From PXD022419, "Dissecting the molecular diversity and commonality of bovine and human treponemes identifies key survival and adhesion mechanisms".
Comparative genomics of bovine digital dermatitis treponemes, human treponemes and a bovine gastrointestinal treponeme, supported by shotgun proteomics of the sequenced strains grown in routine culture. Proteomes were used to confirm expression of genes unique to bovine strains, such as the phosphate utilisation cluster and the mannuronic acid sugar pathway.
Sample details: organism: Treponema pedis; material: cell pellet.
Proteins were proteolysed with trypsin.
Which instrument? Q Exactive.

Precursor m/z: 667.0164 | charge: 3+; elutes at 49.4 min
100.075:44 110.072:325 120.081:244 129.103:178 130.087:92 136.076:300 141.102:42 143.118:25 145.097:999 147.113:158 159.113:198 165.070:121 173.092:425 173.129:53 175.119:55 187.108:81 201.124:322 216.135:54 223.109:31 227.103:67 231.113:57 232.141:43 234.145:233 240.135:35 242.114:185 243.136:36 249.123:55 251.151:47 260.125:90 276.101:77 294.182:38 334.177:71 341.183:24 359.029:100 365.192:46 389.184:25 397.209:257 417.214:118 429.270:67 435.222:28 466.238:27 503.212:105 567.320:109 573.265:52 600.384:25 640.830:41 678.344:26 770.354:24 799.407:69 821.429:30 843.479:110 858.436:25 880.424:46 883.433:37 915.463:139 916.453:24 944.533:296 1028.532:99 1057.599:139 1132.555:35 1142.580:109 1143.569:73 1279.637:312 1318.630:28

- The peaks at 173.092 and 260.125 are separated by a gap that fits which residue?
  They sit 87.033 apart, and that matches serine (S) (residue mass 87.032).

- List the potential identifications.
  TASVFTIHNIGYQGIYSK - confident

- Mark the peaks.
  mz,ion
110.07,Imm-H
120.08,Imm-F
129.10,y1-H2O
130.09,y1-NH3
136.08,Imm-Y
145.10,a2
147.11,y1
159.11,int SV-CO
173.09,b2
187.11,int SV
216.14,y2-H2O
231.11,int FT-H2O
234.15,y2
242.11,b3-H2O
249.12,int FT
251.15,int IH
260.13,b3
334.18,int SVF
341.18,b4-H2O
365.19,int IHN
397.21,y3
435.22,int SVFT
466.24,int TIHN
567.32,y5
678.34,y6-NH3
858.44,y7
883.43,b16(2+)
915.46,y8
1028.53,y9
1142.58,y10
1279.64,y11

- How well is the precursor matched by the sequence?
  The theoretical m/z is 667.0143, which gives an error of +3.1 ppm.

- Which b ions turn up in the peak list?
  b2, b3 and b16.